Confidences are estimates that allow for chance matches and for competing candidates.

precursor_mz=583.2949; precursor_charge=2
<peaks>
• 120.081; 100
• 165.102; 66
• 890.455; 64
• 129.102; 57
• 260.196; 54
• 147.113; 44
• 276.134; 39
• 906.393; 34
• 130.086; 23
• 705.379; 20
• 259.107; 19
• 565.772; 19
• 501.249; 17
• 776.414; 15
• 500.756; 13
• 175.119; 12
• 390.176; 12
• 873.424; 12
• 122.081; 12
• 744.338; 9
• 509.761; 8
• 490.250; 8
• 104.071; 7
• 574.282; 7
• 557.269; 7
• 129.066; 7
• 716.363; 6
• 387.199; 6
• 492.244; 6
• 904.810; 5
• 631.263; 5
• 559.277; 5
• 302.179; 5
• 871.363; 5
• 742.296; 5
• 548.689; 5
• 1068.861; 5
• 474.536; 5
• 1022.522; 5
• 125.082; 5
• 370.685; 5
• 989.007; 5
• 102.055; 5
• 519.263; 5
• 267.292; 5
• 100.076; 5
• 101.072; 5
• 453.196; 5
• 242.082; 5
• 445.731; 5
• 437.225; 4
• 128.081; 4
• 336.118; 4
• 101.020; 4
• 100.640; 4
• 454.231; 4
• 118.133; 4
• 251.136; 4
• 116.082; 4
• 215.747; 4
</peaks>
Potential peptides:
* FQNASKDDLK	firm, 99%
Formula: C50H80N14O18
Theoretical neutral mass: 1164.5775 Da
Precursor mass error: -1.9 ppm
Matched intensity: 65%
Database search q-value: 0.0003
Residues the ladder does not order: S5-K6
Annotated peaks: Imm-Q 101.072, Imm-F 120.081, y1-H2O 129.102, y1-NH3 130.086, y1 147.113, b2-NH3 259.107, y2 260.196, b2 276.134, b3 390.176, y8^2 445.731, y4 490.250, y9-H2O^2 500.756, y9-NH3^2 501.249, y9^2 509.761, y6 705.379, y7 776.414, y8-NH3 873.424, y8 890.455, b8 906.393

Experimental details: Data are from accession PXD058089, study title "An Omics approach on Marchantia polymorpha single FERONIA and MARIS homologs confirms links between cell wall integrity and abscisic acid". Sample: Marchantia polymorpha. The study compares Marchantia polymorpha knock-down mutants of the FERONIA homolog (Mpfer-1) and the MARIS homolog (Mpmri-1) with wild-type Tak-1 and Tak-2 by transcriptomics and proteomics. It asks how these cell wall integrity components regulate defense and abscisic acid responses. Sample conditions: run type: fraction series; material: thallus with rhizoids; pooled conditions: Tak-1, Tak-2, Mpfer-1, Mpmri-1; extract: strong cation exchange fractionation; fraction: SCX fraction 6. Proteins were proteolysed with trypsin. How were the spectra acquired? On Q Exactive Plus, using HCD.